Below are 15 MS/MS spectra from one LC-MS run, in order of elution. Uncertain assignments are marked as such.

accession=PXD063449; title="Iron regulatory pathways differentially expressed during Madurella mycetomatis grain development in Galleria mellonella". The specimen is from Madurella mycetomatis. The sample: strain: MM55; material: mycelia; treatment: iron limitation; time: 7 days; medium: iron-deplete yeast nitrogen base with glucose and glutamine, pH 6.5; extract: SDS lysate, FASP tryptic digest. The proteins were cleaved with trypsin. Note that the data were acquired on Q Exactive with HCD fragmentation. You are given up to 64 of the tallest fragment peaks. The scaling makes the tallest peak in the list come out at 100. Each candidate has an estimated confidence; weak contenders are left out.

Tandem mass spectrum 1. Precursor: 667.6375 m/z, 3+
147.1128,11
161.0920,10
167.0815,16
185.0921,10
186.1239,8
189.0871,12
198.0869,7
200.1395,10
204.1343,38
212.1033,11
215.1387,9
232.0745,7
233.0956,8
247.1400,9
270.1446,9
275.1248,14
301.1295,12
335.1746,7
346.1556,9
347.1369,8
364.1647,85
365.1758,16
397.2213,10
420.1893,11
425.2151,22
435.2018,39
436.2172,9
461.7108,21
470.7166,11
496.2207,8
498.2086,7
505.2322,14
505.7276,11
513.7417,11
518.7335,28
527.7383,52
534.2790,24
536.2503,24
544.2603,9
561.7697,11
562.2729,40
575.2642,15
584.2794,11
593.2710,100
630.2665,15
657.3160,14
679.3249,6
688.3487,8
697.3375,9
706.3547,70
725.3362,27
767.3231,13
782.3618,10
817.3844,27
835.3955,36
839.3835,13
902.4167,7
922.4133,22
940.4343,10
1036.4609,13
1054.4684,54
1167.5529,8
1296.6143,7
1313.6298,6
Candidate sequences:
1) EMQGGPSPGSGLSHNSAAMGK selected as M+1 | more likely than not
Neutral mass: 1999.891 Da (M+1 peak)
Assignments: y1 = 147.11, y2-18 = 186.12, y2 = 204.13, a2 = 233.10, y3 = 335.17, y14^2+ = 657.32, y9 = 902.42, y14 = 1313.63

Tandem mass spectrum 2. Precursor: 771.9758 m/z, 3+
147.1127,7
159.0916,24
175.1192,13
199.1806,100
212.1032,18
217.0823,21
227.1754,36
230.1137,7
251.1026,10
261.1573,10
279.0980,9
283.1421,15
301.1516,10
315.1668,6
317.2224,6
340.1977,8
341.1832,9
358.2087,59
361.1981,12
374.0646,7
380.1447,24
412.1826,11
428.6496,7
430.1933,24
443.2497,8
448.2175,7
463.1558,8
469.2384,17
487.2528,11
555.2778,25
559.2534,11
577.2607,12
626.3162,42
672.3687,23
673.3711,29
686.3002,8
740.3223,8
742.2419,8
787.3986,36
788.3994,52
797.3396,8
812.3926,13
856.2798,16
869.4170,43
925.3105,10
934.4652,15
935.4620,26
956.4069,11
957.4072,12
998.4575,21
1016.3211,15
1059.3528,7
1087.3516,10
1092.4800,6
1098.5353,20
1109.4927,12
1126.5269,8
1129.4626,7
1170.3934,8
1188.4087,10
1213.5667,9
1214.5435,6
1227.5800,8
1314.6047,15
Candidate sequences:
1) C[+39.9949]DDPDRNC[+57.0215]ATQEGWAGHWR | more likely than not
Neutral mass: 2312.906 Da
Assignments: Imm-W = 159.09, y1 = 175.12, internal-ATQ-18 = 283.14, internal-ATQ = 301.15, y2 = 361.20, b3 = 374.06, b7^2+ = 428.65, internal-ATQE = 430.19, y4 = 555.28, y5 = 626.32, b6 = 742.24, y6 = 812.39, b7 = 856.28, y7 = 869.42, y8 = 998.46, b8 = 1016.32, b9 = 1087.35, y9-17 = 1109.49, y9 = 1126.53, b10-18 = 1170.39, b10 = 1188.41, y10 = 1227.58

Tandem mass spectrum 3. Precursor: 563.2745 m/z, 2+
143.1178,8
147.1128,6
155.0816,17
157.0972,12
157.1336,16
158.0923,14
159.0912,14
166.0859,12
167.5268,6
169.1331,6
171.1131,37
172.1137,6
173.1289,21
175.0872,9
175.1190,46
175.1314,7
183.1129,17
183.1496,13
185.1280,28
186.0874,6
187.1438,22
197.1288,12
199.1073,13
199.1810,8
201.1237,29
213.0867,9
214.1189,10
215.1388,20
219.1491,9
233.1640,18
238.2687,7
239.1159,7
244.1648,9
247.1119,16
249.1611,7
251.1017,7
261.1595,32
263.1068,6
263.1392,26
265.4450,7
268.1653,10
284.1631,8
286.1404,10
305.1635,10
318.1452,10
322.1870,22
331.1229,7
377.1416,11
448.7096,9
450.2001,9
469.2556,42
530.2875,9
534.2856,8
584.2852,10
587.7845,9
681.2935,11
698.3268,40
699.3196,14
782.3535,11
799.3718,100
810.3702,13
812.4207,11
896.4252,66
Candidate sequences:
1) IDPTNDFFR selected as M+1 | almost certain
Mods: none; Source protein: Extended synaptotagmin-2 (MMYC01_204627, A0A175WAF0); Protein's organism: Madurella mycetomatis; Neutral mass: 1124.534 Da (M+1 peak); Order not fixed by the main ion series: I1-D2
Assignments: y1-17 = 158.09, internal-PT-28 = 171.11, y1 = 175.12, internal-PT = 199.11, a2 = 201.12, internal-DP = 213.09, y2-17 = 305.16, y2 = 322.19, internal-TND = 331.12, y3 = 469.26, y4 = 584.29, y5-17 = 681.29, y5 = 698.33, y6-17 = 782.35, y6 = 799.37, y7 = 896.43

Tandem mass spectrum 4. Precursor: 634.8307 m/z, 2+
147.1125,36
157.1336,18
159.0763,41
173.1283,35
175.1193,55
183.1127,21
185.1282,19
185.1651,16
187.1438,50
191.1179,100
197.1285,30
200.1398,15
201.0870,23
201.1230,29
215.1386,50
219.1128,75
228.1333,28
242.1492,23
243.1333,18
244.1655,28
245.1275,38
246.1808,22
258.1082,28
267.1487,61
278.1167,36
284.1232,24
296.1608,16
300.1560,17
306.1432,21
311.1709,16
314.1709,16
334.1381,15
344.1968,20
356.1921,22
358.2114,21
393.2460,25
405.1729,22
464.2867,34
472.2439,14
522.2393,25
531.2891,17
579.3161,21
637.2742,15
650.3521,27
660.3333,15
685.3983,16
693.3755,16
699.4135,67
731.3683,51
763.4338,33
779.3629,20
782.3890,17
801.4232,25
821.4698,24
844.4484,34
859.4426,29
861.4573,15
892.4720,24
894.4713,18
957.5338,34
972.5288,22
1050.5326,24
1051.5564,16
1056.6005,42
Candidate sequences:
1) FASAELADAFVK | almost certain
Mods: none; Source protein: La protein (MMYC01_203680, A0A175W6L2); Protein's organism: Madurella mycetomatis; Neutral mass: 1267.647 Da; Order not fixed by the main ion series: F1-A2
Assignments: y1 = 147.11, a2 = 191.12, b2 = 219.11, y2 = 246.18, internal-ADA = 258.11, internal-AEL-18 = 296.16, internal-LAD = 300.16, b3 = 306.14, internal-AEL = 314.17, internal-DAF = 334.14, y3 = 393.25, internal-ADAF = 405.17, y4 = 464.29, y5 = 579.32, y6 = 650.35, y7 = 763.43, y8 = 892.47, y10 = 1050.53

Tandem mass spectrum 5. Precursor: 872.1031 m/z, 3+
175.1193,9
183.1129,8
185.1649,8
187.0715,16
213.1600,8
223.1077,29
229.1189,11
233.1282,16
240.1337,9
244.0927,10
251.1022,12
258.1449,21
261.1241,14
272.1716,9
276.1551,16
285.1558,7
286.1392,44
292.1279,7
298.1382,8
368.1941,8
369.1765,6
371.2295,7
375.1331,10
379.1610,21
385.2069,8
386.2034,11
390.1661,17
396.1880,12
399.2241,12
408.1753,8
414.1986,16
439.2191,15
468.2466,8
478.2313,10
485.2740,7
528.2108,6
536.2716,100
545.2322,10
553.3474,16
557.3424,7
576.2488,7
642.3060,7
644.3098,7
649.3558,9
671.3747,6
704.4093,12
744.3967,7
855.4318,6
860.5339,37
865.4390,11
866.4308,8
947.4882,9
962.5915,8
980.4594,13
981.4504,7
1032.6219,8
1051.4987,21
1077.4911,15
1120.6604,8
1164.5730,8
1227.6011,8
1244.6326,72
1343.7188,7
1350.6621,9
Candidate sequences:
1) SYQVSLKDQTAEVIADESLPYEK selected as M+1 | almost certain
Mods: none; Source protein: Metal homeostasis factor ATX1 (MMYC01_201985, A0A175WGX6); Protein's organism: Madurella mycetomatis; Neutral mass: 2613.287 Da (M+1 peak); Order not fixed by the main ion series: S1-Y2, S5-E12, E17-S18, E22-K23
Assignments: a2 = 223.11, b2 = 251.10, y2-18 = 258.14, y2 = 276.16, b3 = 379.16, internal-PYE = 390.17, internal-VIAD = 399.22, y3 = 439.22, b4 = 478.23, internal-LKDQ = 485.27, y4 = 536.27, y5 = 649.36, y7 = 865.44, b16-17^2+ = 866.43, y8 = 980.46, y9 = 1051.50, y10 = 1164.57, b12 = 1350.66

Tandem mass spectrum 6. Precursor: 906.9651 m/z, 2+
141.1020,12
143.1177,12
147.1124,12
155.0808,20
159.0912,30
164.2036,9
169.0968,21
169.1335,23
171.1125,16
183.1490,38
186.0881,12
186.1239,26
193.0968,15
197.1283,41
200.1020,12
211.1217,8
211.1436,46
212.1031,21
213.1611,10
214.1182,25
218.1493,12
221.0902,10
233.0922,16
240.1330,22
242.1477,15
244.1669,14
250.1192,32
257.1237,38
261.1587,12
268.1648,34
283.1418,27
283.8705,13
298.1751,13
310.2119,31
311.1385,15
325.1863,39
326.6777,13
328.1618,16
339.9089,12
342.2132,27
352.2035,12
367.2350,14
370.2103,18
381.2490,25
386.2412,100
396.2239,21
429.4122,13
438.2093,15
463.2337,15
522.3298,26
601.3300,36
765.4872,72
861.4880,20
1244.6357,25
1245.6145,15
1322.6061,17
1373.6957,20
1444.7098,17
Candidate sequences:
1) GAAGLAGAGYYFLGGTPAAK | highly likely
Mods: none; Source protein: NADH-cytochrome b5 reductase (MMYC01_202875, A0A175W9F5); Protein's organism: Madurella mycetomatis; Neutral mass: 1811.916 Da; Order not fixed by the main ion series: G1-A3, A6-A8, G9-Y11, F12-L13, G14-T16, P17-A18
Assignments: y1 = 147.11, internal-GAG = 186.09, b3 = 200.10, y2 = 218.15, internal-PAA = 240.13, internal-AGL = 242.15, b4 = 257.12, a5 = 342.21, b5-18 = 352.20, b5 = 370.21, y4 = 386.24, y7 = 601.33, y9 = 861.49, y12 = 1244.64

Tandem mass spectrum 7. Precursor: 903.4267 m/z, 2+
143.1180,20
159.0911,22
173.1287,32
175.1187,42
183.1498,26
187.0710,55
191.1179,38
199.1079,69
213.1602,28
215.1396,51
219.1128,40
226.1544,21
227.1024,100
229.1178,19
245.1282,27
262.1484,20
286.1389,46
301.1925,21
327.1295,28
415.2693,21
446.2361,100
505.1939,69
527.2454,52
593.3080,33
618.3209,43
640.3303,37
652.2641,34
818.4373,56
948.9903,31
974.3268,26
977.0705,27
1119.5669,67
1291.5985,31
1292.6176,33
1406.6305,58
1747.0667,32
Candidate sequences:
1) DAVLDGDWDSLATPSSR selected as M+1 | almost certain
Mods: none; Source protein: DNA-directed RNA polymerase subunit (MMYC01_209845, A0A175VQE7); Protein's organism: Madurella mycetomatis; Neutral mass: 1804.839 Da (M+1 peak); Order not fixed by the main ion series: D1-A2, G6-D9, S10-L11, A12-T13, P14-S15
Assignments: Imm-W = 159.09, y1 = 175.12, b2 = 187.07, y2-17 = 245.13, y2 = 262.15, b3 = 286.14, y4 = 446.24, y6 = 618.32, y8 = 818.44, y12 = 1291.60, y13 = 1406.63

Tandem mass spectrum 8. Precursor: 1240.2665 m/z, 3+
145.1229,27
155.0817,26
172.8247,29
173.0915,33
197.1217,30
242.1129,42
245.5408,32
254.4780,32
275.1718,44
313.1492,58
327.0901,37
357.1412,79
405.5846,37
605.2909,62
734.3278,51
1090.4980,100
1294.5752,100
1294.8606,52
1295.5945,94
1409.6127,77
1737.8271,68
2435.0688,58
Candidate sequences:
1) ATASAN[+0.9840]GSPSGDAAAAKPAVGDIITLDGFGGEIETNDGAK selected as M+1 | about even
2) ATASANGSPSGDAAAAKPAVGDIITLDGFGGEIETNDGAK selected as M+2 | less likely
Neutral mass: 3717.778 Da (M+1 peak)
Assignments under the best match: b2-18 = 155.08, b2 = 173.09, internal-GSP = 242.11, y3 = 275.17, b4-18 = 313.15, internal-N[+0.9840]GSP = 357.14, y6 = 605.29, y7 = 734.33, y11 = 1090.50, y13 = 1294.58, y14 = 1409.61, y37^2+ = 1737.83

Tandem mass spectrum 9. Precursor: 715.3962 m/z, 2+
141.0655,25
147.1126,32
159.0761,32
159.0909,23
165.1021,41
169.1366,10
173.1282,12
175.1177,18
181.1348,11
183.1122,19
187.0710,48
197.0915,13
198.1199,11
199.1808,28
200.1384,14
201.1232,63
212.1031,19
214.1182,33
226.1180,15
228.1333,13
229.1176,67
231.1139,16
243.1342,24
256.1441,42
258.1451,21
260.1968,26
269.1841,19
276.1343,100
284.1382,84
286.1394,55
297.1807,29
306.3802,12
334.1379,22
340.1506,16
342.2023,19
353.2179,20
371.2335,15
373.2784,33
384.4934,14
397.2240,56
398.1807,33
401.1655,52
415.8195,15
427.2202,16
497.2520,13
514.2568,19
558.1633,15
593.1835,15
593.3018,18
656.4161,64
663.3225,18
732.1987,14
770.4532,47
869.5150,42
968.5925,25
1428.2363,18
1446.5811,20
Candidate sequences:
1) GEFQVVNPWLLK | almost certain
Mods: none; Source protein: Ribonucleoside-diphosphate reductase (MMYC01_201209, A0A175WI11); Protein's organism: Madurella mycetomatis; Neutral mass: 1428.778 Da; Order not fixed by the main ion series: G1-E2, P8-W9
Assignments: y1 = 147.11, a2 = 159.08, Imm-W = 159.09, b2 = 187.07, y2 = 260.20, b3 = 334.14, y3 = 373.28, internal-PWL = 397.22, internal-NPW = 398.18, internal-VNPW = 497.25, y5 = 656.42, y6 = 770.45, y7 = 869.52, y8 = 968.59

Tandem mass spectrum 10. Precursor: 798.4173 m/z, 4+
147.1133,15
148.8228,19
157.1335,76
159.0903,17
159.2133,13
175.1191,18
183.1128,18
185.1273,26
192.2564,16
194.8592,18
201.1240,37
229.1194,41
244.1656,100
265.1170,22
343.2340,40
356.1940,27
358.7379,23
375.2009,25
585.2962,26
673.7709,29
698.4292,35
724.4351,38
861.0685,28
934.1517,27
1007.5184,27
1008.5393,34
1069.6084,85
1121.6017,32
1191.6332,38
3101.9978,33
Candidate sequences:
1) AILDAIHSGELAKVEYENYEVFNLQVPK selected as M+1 | highly likely
Mods: none; Source protein: Phosphoenolpyruvate carboxykinase (ATP) (MMYC01_209539, A0A175VS81); Protein's organism: Madurella mycetomatis; Neutral mass: 3189.640 Da (M+1 peak); Order not fixed by the main ion series: A1-I2, L3-E10, L11-A12, K13-F22, N23-Q25
Assignments: y1 = 147.11, a2 = 157.13, b2 = 185.13, y2 = 244.17, y3 = 343.23, internal-NLQ = 356.19, internal-FNL = 375.20, y6 = 698.43, b10 = 1007.52, b12 = 1191.63

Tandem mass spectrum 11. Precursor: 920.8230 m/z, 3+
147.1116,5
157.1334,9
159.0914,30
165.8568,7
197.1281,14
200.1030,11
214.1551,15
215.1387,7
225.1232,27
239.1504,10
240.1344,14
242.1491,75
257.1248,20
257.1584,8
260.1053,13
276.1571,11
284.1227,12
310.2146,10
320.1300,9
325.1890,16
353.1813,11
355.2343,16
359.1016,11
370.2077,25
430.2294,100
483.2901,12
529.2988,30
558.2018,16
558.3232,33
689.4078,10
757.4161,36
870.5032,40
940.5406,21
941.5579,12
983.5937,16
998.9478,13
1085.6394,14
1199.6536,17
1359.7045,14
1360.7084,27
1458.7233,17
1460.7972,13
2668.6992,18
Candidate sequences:
1) IQLGAQIDGFGSIVC[+57.0215]DTILAQKPGEK selected as M+2 | highly likely
Mods: carbamidomethylation on C15; Source protein: Curved DNA-binding protein (MMYC01_202452, A0A175WAI3); Protein's organism: Madurella mycetomatis; Neutral mass: 2759.447 Da (M+2 peak); Order not fixed by the main ion series: I1-Q2, G4-A5, Q6-V14, D16-T17, A20-Q21, P23-G24
Assignments: y1 = 147.11, internal-TI-18 = 197.13, internal-AQ = 200.10, a2 = 214.16, internal-TI = 215.14, b2-17 = 225.12, b2 = 242.15, internal-GAQ = 257.12, internal-QK = 257.16, internal-VC[+57.0215] = 260.11, y2 = 276.16, internal-PGE = 284.12, b3 = 355.23, y7-18^2+ = 370.21, y4 = 430.23, b5 = 483.29, y5 = 558.32, y7 = 757.42, y8 = 870.50, y9 = 983.59, y11 = 1199.65, y12 = 1359.70, y12 isotope = 1360.71

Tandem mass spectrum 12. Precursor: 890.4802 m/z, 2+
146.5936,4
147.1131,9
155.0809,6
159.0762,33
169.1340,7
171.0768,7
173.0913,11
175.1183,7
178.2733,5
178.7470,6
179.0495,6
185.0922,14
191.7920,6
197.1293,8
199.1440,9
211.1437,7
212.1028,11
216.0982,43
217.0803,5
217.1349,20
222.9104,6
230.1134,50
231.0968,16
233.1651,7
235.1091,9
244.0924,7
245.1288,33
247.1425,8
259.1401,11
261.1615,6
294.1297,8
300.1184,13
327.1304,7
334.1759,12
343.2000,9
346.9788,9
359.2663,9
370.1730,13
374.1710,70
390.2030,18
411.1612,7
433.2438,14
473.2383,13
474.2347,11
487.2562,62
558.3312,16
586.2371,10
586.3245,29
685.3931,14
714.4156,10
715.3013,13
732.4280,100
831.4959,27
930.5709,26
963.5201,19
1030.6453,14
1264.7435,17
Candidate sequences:
1) SAGATESFVVVPFELVK | highly likely
Mods: none; Source protein: Putative mitochondrial 2-oxodicarboxylate carrier (MMYC01_207535, A0A175VXQ0); Protein's organism: Madurella mycetomatis; Neutral mass: 1778.946 Da; Order not fixed by the main ion series: S1-A2, A4-V9, P12-E14, L15-V16
Assignments: y1 = 147.11, b2 = 159.08, internal-GAT-18 = 212.10, b3 = 216.10, internal-GAT = 230.11, internal-SFV = 334.18, y3 = 359.27, b5-18 = 370.17, internal-PFE = 374.17, internal-FEL = 390.20, internal-SFVV = 433.24, internal-VPFE = 473.24, internal-PFEL = 487.26, b7-18 = 586.24, internal-PFELV = 586.32, y6-18 = 714.42, y6 = 732.43, y7 = 831.50, y8 = 930.57

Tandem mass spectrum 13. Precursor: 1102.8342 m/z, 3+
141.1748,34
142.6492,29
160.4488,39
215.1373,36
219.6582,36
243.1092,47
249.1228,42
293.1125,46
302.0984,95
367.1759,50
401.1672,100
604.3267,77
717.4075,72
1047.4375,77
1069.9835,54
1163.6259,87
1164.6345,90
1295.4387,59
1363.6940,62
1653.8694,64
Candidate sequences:
1) VDDAMYELDSTMQAGNQN[+0.9840]ASPSYVLSQIEK selected as M+1 | less likely
2) VDDAMYELDSTMQAGN[+0.9840]QNASPSYVLSQIEK selected as M+1 | less likely
3) VDDAMYELDSTMQAGNQ[+0.9840]NASPSYVLSQIEK selected as M+1 | less likely
4) VDDAMYELDSTMQ[+0.9840]AGNQNASPSYVLSQIEK selected as M+1 | less likely
Neutral mass: 3305.481 Da (M+1 peak)
Assignments under the best match: internal-AGN = 243.11, internal-DDA = 302.10, b4 = 401.17, y5 = 604.33, y6 = 717.41, y10 = 1163.63, y10 isotope = 1164.63

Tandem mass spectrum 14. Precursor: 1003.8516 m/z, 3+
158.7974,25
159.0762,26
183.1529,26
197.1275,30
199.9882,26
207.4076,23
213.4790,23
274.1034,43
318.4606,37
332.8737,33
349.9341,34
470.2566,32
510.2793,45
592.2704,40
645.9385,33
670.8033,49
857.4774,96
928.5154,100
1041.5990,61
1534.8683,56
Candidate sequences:
1) HSPTPAMDFAGEVVAAGSGALLAGSPVALGTR selected as M+2 | about even
Neutral mass: 3008.533 Da (M+2 peak)
Assignments: b13^2+ = 670.80, y9 = 857.48, y10 = 928.52, y11 = 1041.60

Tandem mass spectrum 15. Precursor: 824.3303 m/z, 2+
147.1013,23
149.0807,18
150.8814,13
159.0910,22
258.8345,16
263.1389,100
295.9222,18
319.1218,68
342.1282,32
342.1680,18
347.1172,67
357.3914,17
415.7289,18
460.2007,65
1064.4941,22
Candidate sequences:
1) C[+57.0215]WLYFPEDNC[+57.0215]PF | about even
Neutral mass: 1646.646 Da
Assignments: Imm-W = 159.09, y2 = 263.14, a2 = 319.12, internal-PED = 342.13, b2 = 347.12, b3 = 460.20